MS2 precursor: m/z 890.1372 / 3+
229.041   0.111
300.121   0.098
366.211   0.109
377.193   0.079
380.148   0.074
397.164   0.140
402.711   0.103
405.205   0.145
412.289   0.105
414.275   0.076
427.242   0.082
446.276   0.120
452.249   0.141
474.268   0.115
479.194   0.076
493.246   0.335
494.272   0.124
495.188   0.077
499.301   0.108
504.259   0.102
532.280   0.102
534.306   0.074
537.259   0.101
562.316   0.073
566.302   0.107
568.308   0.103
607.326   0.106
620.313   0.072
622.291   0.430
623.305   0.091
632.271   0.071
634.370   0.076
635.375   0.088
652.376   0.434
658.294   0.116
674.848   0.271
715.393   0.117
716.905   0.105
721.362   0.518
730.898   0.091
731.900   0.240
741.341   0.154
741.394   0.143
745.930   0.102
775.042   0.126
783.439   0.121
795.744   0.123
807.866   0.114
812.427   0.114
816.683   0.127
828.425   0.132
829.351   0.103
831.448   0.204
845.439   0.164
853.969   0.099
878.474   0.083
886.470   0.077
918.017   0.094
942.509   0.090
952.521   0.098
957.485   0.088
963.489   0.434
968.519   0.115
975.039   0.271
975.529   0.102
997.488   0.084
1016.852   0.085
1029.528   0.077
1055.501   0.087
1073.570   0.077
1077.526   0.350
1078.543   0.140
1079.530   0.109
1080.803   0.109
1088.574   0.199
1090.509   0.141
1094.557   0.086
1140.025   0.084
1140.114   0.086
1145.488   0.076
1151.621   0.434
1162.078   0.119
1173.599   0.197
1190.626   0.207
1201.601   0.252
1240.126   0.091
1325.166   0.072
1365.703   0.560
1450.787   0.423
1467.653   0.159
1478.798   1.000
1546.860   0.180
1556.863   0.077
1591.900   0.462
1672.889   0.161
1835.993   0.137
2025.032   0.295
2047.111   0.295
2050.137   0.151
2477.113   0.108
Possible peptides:
- KLHTATPPTFGVDLINELVENFGR: 90%
Modified residues: none
Chemical formula: C121H190N32O36
Calculated monoisotopic mass: 2667.4021 Da
Error: -4.6 ppm
Bonds covered: 10 of 23
Protein match: Serine/threonine-protein phosphatase 4 regulatory subunit 1 (Ppp4r1, Q8K2V1)
Protein positions: 812-835
Protein's organism: Mus musculus
Precursor neutral mass: 2667.390 Da
Fragment assignments: {"493.246": "y4", "622.291": "y5", "721.362": "y6", "963.489": "y8", "1077.526": "y9", "1190.626": "y10", "652.376": "b6", "474.268": "b9(2+)", "1151.621": "b11", "1365.703": "b13", "1478.798": "b14", "1591.900": "b15", "2047.111": "b19", "1088.574": "b20(2+)", "1173.599": "y10-NH3", "534.306": "b5-NH3", "634.370": "b6-H2O", "366.211": "b7-H2O(2+)", "674.848": "b13-NH3(2+)", "730.898": "b14-H2O(2+)"}

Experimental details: The sample under study is from Mus musculus. The sample: material: sperm from caudal epididymis; time: 8 weeks old; multiplexed genotypes: Tmem232 knockout and wild type. The peptides come from proteins digested with trypsin. These spectra were measured on timsTOF Pro. Where isotope peaks gave a fragment's charge, it was converted to its singly charged m/z.